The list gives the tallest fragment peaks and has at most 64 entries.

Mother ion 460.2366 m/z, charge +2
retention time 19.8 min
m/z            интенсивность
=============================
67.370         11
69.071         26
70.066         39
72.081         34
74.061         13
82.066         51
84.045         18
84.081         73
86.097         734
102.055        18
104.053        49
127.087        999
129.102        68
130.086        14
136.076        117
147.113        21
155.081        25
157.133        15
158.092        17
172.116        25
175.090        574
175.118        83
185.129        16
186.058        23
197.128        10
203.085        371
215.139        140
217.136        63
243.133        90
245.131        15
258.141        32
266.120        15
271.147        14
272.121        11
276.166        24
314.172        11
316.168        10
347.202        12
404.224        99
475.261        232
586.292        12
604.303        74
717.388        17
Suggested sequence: AMIEAGATR
Probability: 0.99
Close rivals: none found
Monoisotopic mass: 918.4593 Da; Precursor error: -0.7 ppm; Source protein: Deoxyribose-phosphate aldolase (deoC, A0A0B6A9R5); Protein positions: 197-205; Taxon: Priestia megaterium; Order not fixed by the main ion series: A1-M2
Peak assignments: immonium L/I = 86.097, a2 = 175.090, b2 = 203.085, y5 = 475.261, IE-CO internal = 215.139, y4 = 404.224, IE internal = 243.133, y1 = 175.118, y6 = 604.303, MI-CO internal = 217.136, immonium M = 104.053, y2 = 276.166, immonium E = 102.055, immonium E-H2O = 84.045, y1-NH3 = 158.092, y7 = 717.388, MI internal = 245.131, immonium T = 74.061, y6-H2O = 586.292, y3 = 347.202, IEA internal = 314.172, b3 = 316.168

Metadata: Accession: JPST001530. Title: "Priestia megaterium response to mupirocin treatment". The sample originates from Priestia megaterium NBRC 15308 = ATCC 14581. Proteomic analysis of Priestia megaterium cells on a Q Exactive mass spectrometer. Recorded for this sample: strain: NBRC 15308 (ATCC 14581). For digestion, trypsin was used. The instrument in this experiment was Q Exactive.